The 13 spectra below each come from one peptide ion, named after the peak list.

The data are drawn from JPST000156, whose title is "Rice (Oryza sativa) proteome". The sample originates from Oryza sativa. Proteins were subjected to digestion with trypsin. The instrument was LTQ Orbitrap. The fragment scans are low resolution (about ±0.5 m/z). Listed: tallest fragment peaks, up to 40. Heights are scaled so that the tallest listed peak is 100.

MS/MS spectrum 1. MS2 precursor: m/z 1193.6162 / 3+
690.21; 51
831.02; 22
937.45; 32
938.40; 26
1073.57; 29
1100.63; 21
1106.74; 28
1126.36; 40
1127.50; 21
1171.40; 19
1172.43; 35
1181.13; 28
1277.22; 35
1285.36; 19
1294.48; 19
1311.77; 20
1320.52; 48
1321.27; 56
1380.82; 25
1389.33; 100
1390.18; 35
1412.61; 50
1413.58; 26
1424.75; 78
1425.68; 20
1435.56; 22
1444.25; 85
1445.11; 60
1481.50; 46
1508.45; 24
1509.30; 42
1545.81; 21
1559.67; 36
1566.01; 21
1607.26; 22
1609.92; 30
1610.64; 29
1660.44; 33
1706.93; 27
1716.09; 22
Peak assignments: 690.21 [y6+] | 1126.36 [y10+] | 1412.61 [y13+] | 1559.67 [y14+] | 1660.44 [y15+] | 831.02 [y15++] | 1277.22 [y23++] | 1320.52 [y24++] | 1389.33 [y25++] | 1424.75 [y26++] | 1481.50 [y27++] | 1545.81 [y28++] | 1609.92 [y30++] | 1073.57 [y30+++] | 1106.74 [y31+++] | 937.45 [b10+] | 1171.40 [b12+] | 1294.48 [b25++] | 1444.25 [b28++] | 1508.45 [b29++] | 1716.09 [b33++] | 1311.77 [y24-H2O++] | 1285.36 [b25-H2O++] | 1706.93 [b33-H2O++] | 1435.56 [b28-NH3++ or b28-H2O++] | 1127.50 [y10+ iso1] | 1413.58 [y13+ iso1]
Likeliest peptide: TSAVGAELAHSFSSNENTLTFGTQHALDELTTVK as its M+2 isotope
Confidence in the match: high
Formula: C154H242N42O56
Cleavages seen: 17 of 33
Protein's organism: Oryza sativa

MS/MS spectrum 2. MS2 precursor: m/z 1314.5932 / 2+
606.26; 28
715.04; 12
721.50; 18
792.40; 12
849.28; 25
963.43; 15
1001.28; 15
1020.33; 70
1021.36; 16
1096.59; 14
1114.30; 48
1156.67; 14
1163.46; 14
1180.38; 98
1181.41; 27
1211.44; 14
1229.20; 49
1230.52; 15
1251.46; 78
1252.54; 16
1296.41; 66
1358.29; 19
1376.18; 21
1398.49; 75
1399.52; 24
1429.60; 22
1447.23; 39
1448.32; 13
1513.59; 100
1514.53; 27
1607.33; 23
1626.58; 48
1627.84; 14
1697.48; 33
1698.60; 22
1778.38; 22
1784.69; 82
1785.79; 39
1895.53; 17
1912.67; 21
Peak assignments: 606.26 [y5+] | 721.50 [y6+] | 792.40 [y7+] | 849.28 [y8+] | 963.43 [y9+] | 1020.33 [y10+] | 1180.38 [y11+] | 1251.46 [y12+] | 1398.49 [y13+] | 1513.59 [y14+] | 1626.58 [y15+] | 1697.48 [y16+] | 1784.69 [y17+] | 1912.67 [y18+] | 1156.67 [y23++] | 715.04 [b8+] | 1001.28 [b11+] | 1114.30 [b12+] | 1229.20 [b13+] | 1163.46 [y11-NH3+] | 1096.59 [b12-H2O+] | 1211.44 [b13-H2O+] | 1429.60 [b15-H2O+] | 1021.36 [y10+ iso1] | 1181.41 [y11+ iso1] | 1252.54 [y12+ iso1] | 1399.52 [y13+ iso1] | 1514.53 [y14+ iso1] | 1698.60 [y16+ iso1] | 1785.79 [y17+ iso1]
Likeliest peptide: TDVGSAALQSALDFAC[+57.0215]GNGADC[+57.0215]SAIR as its M+1 isotope
Confidence in the match: high
Formula: C106H171N33O41S2
Cleavages seen: 15 of 25

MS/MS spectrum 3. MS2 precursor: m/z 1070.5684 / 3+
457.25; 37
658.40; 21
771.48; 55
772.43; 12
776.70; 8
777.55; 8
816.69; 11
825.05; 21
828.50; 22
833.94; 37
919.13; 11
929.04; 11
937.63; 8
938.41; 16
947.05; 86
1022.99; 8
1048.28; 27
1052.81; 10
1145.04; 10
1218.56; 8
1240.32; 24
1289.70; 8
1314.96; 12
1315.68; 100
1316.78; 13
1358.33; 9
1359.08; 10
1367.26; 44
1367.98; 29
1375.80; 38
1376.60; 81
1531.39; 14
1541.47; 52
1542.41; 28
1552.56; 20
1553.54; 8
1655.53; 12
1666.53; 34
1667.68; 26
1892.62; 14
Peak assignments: 457.25 [y4+] | 919.13 [y8+] | 1048.28 [y9+] | 1315.68 [y12+] | 658.40 [y12++] | 1541.47 [y14+] | 771.48 [y14++] | 1655.53 [y15+] | 828.50 [y15++] | 1022.99 [y18++] | 1240.32 [y22++] | 1289.70 [y23++] | 1552.56 [b14+] | 776.70 [b14++] | 1666.53 [b15+] | 833.94 [b15++] | 1892.62 [b17+] | 947.05 [b17++] | 1145.04 [b21++] | 1376.60 [b25++] | 1531.39 [b28++] | 937.63 [b17-H2O++] | 1367.26 [b25-H2O++] | 825.05 [b15-H2O++ or b15-NH3++] | 1218.56 [b22++ or y11+] | 1316.78 [y12+ iso1] | 1542.41 [y14+ iso1] | 1553.54 [b14+ iso1] | 1667.68 [b15+ iso1]
Likeliest peptide: AITTGWVHPSINQFNPEPAVEFDTVPNVK as its M+2 isotope
Confidence in the match: fairly high
Formula: C147H219N37O44
Cleavages seen: 10 of 28

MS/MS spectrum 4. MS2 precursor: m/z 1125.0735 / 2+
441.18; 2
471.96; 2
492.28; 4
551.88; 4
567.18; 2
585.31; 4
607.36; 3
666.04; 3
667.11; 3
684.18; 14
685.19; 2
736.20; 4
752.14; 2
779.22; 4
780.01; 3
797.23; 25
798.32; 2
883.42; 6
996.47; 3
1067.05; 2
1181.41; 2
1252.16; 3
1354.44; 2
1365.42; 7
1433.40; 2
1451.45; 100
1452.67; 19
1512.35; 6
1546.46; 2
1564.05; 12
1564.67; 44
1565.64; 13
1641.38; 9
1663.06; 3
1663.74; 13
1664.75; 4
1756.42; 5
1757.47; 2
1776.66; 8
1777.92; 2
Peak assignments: 492.28 [y4+] | 607.36 [y5+] | 736.20 [y6+] | 883.42 [y7+] | 996.47 [y8+] | 1354.44 [y12+] | 1451.45 [y13+] | 1564.67 [y14+] | 1663.74 [y15+] | 1776.66 [y16+] | 471.96 [b4+] | 585.31 [b5+] | 684.18 [b6+] | 797.23 [b7+] | 1181.41 [b11+] | 1365.42 [b13+] | 1641.38 [b15+] | 1433.40 [y13-H2O+] | 567.18 [b5-H2O+] | 666.04 [b6-H2O+] | 779.22 [b7-H2O+] | 685.19 [b6+ iso1] | 798.32 [b7+ iso1] | 1565.64 [y14+ iso1] | 1664.75 [y15+ iso1]
Likeliest peptide: DQDLLVLPTDAALFEDPTFK as its M+1 isotope
Confidence in the match: high
Formula: C103H158N22O34
Cleavages seen: 11 of 19
Protein's organism: Oryza sativa

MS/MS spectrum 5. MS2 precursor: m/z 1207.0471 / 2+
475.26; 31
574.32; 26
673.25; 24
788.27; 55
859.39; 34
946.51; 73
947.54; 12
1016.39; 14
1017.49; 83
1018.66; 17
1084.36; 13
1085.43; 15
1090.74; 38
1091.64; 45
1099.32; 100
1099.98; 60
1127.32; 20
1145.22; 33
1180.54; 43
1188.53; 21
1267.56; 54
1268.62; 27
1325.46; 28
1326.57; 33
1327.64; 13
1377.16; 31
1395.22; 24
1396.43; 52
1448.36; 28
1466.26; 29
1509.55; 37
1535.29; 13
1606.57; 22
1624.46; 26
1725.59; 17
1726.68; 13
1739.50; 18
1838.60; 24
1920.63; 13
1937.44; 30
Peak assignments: 475.26 [y4+] | 574.32 [y5+] | 673.25 [y6+] | 788.27 [y7+] | 859.39 [y8+] | 946.51 [y9+] | 1017.49 [y10+] | 1180.54 [y11+] | 1267.56 [y12+] | 1396.43 [y13+] | 1509.55 [y14+] | 1725.59 [y16+] | 1099.32 [y20++] | 1016.39 [b9+] | 1145.22 [b10+] | 1624.46 [b15+] | 1739.50 [b16+] | 1838.60 [b17+] | 1127.32 [b10-H2O+] | 1448.36 [b13-H2O+] | 1606.57 [b15-H2O+] | 947.54 [y9+ iso1] | 1018.66 [y10+ iso1] | 1268.62 [y12+ iso1] | 1726.68 [y16+ iso1]
Likeliest peptide: LTPDEMSELESYASADVVQGDR as its M+1 isotope
Confidence in the match: high
Formula: C100H158N26O41S
Cleavages seen: 13 of 21
Protein's organism: Oryza sativa

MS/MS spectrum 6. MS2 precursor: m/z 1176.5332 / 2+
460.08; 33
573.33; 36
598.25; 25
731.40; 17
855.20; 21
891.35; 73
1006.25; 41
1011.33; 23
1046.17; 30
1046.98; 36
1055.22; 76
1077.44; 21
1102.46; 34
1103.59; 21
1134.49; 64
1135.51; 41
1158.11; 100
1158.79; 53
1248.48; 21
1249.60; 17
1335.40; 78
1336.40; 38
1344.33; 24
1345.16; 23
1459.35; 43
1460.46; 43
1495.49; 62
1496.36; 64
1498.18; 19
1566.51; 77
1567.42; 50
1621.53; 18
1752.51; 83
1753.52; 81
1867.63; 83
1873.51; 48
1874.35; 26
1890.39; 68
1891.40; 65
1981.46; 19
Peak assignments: 460.08 [y4+] | 573.33 [y5+] | 731.40 [y7+] | 891.35 [y8+] | 1006.25 [y9+] | 1077.44 [y10+] | 1134.49 [y11+] | 1248.48 [y12+] | 1335.40 [y13+] | 1495.49 [y14+] | 1566.51 [y15+] | 1752.51 [y16+] | 1867.63 [y17+] | 1055.22 [y20++] | 598.25 [b6+] | 855.20 [b8+] | 1102.46 [b10+] | 1344.33 [b13+] | 1459.35 [b14+] | 1103.59 [b10+ iso1] | 1135.51 [y11+ iso1] | 1249.60 [y12+ iso1] | 1336.40 [y13+ iso1] | 1345.16 [b13+ iso1] | 1460.46 [b14+ iso1] | 1496.36 [y14+ iso1] | 1567.42 [y15+ iso1] | 1753.52 [y16+ iso1]
Likeliest peptide: LQGALDWAC[+57.0215]SNGADC[+57.0215]SAIQQGK as its M+2 isotope
Confidence in the match: high
Formula: C96H152N30O35S2
Cleavages seen: 14 of 21
Protein's organism: Oryza sativa

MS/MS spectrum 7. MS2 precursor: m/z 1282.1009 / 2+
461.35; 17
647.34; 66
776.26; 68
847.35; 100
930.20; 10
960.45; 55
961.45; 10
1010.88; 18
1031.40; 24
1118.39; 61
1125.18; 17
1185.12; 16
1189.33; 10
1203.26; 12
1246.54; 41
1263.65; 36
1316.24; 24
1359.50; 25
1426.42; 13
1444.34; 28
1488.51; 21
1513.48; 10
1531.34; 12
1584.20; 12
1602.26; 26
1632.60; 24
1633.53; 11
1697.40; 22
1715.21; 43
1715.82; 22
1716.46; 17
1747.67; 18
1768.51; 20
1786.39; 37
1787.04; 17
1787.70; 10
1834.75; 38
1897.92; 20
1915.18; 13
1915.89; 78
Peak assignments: 461.35 [y4+] | 647.34 [y5+] | 776.26 [y6+] | 847.35 [y7+] | 960.45 [y8+] | 1031.40 [y9+] | 1118.39 [y10+] | 1246.54 [y11+] | 1359.50 [y12+] | 1488.51 [y13+] | 1632.60 [y15+] | 1747.67 [y16+] | 1834.75 [y17+] | 1010.88 [y19++] | 1125.18 [y21++] | 1189.33 [y22++] | 930.20 [b9+] | 1203.26 [b12+] | 1316.24 [b13+] | 1444.34 [b14+] | 1531.34 [b15+] | 1715.82 [b17+] | 1915.89 [b19+] | 1426.42 [b14-H2O+] | 1513.48 [b15-H2O+] | 1768.51 [b18-H2O+] | 1897.92 [b19-H2O+] | 961.45 [y8+ iso1] | 1633.53 [y15+ iso1]
Likeliest peptide: AIELDGESDGSELQSALAEWTGQR as its M+1 isotope
Confidence in the match: high
Formula: C107H168N30O43
Cleavages seen: 16 of 23
Protein's organism: Oryza sativa

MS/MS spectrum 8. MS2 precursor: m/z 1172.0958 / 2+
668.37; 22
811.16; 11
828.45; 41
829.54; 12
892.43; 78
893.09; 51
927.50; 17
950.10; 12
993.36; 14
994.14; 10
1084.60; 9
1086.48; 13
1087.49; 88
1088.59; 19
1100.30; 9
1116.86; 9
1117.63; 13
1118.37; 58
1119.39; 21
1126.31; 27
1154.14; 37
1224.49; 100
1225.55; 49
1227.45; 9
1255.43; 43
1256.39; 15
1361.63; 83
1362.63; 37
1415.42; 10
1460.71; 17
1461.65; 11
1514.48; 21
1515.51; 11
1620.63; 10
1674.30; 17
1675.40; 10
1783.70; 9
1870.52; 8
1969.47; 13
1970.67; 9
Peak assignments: 668.37 [y6+] | 828.45 [y7+] | 927.50 [y8+] | 1087.49 [y9+] | 1224.49 [y10+] | 1361.63 [y11+] | 1460.71 [y12+] | 1620.63 [y13+] | 1783.70 [y14+] | 892.43 [y14++] | 950.10 [y15++] | 993.36 [y16++] | 1086.48 [y18++] | 1118.37 [b10+] | 1255.43 [b11+] | 1415.42 [b12+] | 1514.48 [b13+] | 1084.60 [b19++] | 1100.30 [b10-H2O+] | 1227.45 [a11+] | 829.54 [y7+ iso1] | 1088.59 [y9+ iso1] | 1119.39 [b10+ iso1] | 1225.55 [y10+ iso1] | 1256.39 [b11+ iso1] | 1362.63 [y11+ iso1] | 1461.65 [y12+ iso1] | 1515.51 [b13+ iso1]
Likeliest peptide: LGSVSDYC[+57.0215]VHHC[+57.0215]VC[+57.0215]PVVVVR as its M+1 isotope
Confidence in the match: high
Formula: C100H160N30O29S3
Cleavages seen: 13 of 19

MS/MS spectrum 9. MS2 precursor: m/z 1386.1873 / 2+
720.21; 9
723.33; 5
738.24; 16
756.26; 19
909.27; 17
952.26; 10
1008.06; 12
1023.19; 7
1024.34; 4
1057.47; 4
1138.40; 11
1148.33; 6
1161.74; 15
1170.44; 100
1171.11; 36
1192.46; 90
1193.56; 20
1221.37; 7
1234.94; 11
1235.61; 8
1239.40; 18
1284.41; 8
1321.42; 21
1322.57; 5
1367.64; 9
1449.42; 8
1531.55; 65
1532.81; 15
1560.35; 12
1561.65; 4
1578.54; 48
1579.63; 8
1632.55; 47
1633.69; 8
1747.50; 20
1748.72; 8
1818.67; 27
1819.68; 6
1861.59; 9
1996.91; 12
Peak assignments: 723.33 [y7+] | 909.27 [y9+] | 1024.34 [y10+] | 1192.46 [y12+] | 1321.42 [y13+] | 1531.55 [y15+] | 1632.55 [y16+] | 1747.50 [y17+] | 1818.67 [y18+] | 1008.06 [y20++] | 1057.47 [y21++] | 1170.44 [y23++] | 1234.94 [y24++] | 1284.41 [y25++] | 756.26 [b7+] | 952.26 [b9+] | 1023.19 [b10+] | 1138.40 [b11+] | 1239.40 [b12+] | 1449.42 [b14+] | 1578.54 [b15+] | 1861.59 [b18+] | 738.24 [b7-H2O+] | 1221.37 [b12-H2O+] | 1561.65 [b15-NH3+] | 1193.56 [y12+ iso1] | 1322.57 [y13+ iso1] | 1579.63 [b15+ iso1] | 1633.69 [y16+ iso1] | 1819.68 [y18+ iso1]
Likeliest peptide: TTVEPEVPVADTPLEPADSVFDISGGK as its M+1 isotope
Confidence in the match: high
Formula: C122H192N28O45
Cleavages seen: 14 of 26
Protein's organism: Oryza sativa

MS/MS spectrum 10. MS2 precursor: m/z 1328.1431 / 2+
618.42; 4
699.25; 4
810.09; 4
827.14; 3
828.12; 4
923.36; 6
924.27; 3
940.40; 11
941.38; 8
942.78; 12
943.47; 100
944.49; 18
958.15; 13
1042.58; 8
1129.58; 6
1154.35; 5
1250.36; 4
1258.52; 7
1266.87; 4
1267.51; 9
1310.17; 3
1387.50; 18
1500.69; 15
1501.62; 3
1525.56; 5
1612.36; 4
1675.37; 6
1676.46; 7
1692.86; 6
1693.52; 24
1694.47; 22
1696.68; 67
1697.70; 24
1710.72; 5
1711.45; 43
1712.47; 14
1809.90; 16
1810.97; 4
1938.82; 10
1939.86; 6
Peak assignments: 618.42 [y5+] | 943.47 [y8+] | 1042.58 [y9+] | 1129.58 [y10+] | 1258.52 [y11+] | 1387.50 [y12+] | 1500.69 [y13+] | 1696.68 [y15+] | 1809.90 [y16+] | 1938.82 [y17+] | 958.15 [b9+] | 1154.35 [b11+] | 1267.51 [b12+] | 1525.56 [b14+] | 1711.45 [b16+] | 699.25 [b7-NH3+] | 827.14 [b8-H2O+] | 828.12 [b8-NH3+] | 940.40 [b9-H2O+] | 1250.36 [b12-NH3+] | 1693.52 [b16-H2O+] | 944.49 [y8+ iso1] | 1501.62 [y13+ iso1] | 1694.47 [b16-H2O+ iso1] | 1697.70 [y15+ iso1] | 1712.47 [b16+ iso1] | 1810.97 [y16+ iso1] | 1939.86 [y17+ iso1]
Likeliest peptide: SADDNNVELPVIEESVPLDQIDSR as its M+1 isotope
Confidence in the match: fairly high
Formula: C111H180N30O45
Cleavages seen: 10 of 23
Protein's organism: Oryza sativa

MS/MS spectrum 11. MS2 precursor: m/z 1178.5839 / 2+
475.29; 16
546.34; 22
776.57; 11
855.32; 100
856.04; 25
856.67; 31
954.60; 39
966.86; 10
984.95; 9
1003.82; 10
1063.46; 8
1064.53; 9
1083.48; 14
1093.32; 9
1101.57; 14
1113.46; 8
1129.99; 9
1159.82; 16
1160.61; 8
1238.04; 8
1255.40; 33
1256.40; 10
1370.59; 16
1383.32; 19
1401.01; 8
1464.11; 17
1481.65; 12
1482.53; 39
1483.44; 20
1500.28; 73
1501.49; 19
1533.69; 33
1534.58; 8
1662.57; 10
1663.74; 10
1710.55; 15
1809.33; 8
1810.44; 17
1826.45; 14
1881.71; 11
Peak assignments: 475.29 [y5+] | 546.34 [y6+] | 855.32 [y9+] | 954.60 [y10+] | 1083.48 [y11+] | 1255.40 [y13+] | 1370.59 [y14+] | 1533.69 [y15+] | 1662.57 [y16+] | 1113.46 [y21++] | 1500.28 [b13+] | 1710.55 [b15+] | 1383.32 [b12-H2O+] | 1482.53 [b13-H2O+] | 1256.40 [y13+ iso1] | 1483.44 [b13-H2O+ iso1] | 1534.58 [y15+ iso1] | 1663.74 [y16+ iso1]
Likeliest peptide: ELLSSYEYDGDEVPIVAGSALK as its M+1 isotope
Confidence in the match: high
Formula: C105H163N23O38
Cleavages seen: 11 of 21

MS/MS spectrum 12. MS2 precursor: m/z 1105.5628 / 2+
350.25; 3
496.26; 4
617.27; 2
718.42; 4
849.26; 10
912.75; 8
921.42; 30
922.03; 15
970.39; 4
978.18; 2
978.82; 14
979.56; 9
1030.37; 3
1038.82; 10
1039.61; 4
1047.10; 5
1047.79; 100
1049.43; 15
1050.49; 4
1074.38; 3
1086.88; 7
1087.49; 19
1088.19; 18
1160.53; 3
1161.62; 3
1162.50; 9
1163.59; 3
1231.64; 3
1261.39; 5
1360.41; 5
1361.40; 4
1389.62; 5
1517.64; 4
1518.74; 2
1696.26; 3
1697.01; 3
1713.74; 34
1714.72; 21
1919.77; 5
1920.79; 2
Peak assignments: 617.27 [y6+] | 718.42 [y7+] | 849.26 [y8+] | 978.18 [y9+] | 1049.43 [y10+] | 1162.50 [y11+] | 1261.39 [y12+] | 1389.62 [y13+] | 1517.64 [y14+] | 1713.74 [y16+] | 921.42 [y17++] | 978.82 [y18++] | 1047.79 [y19++] | 496.26 [b4+] | 1160.53 [b10+] | 1231.64 [b11+] | 1360.41 [b12+] | 1919.77 [b18+] | 350.25 [b3-H2O+] | 1030.37 [b9-NH3+] | 1038.82 [y19-H2O++ or y19-NH3++] | 1050.49 [y10+ iso1] | 1163.59 [y11+ iso1] | 1361.40 [b12+ iso1] | 1518.74 [y14+ iso1] | 1714.72 [y16+ iso1] | 1920.79 [b18+ iso1]
Likeliest peptide: DHDKPVQQVLAEMTNGGVDR as its M+1 isotope
Confidence in the match: high
Formula: C91H149N29O33S
Cleavages seen: 14 of 19

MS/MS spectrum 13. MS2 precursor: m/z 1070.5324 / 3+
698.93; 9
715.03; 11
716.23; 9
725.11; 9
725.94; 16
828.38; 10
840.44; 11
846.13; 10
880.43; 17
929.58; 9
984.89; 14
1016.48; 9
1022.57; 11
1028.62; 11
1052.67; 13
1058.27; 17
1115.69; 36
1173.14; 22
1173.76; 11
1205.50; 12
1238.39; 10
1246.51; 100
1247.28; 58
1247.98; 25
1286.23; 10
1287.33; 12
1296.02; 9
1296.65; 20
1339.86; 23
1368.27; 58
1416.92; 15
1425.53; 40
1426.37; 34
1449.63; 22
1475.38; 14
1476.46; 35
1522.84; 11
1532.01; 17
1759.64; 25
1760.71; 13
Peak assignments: 828.38 [y8+] | 929.58 [y9+] | 1205.50 [y11+] | 1449.63 [y13+] | 1028.62 [y18++] | 1115.69 [y20++] | 1173.14 [y21++] | 1246.51 [y22++] | 1296.02 [y23++] | 1339.86 [y24++] | 1368.27 [y25++] | 1476.46 [y27++] | 1759.64 [b17+] | 1247.98 [b23++] | 1475.38 [b28++] | 1532.01 [b29++] | 846.13 [b9-H2O+] | 1522.84 [b29-H2O++] | 715.03 [y19+++ or y7+] | 880.43 [b17++ or y16-H2O++] | 1425.53 [y26++ or b27++] | 1760.71 [b17+ iso1]
Likeliest peptide: GSLTDGSVFDSSYDRGDPFEFTLGNGQVIK as its M+1 isotope
Confidence in the match: high
Formula: C141H210N36O50
Cleavages seen: 15 of 29
Protein's organism: Oryza sativa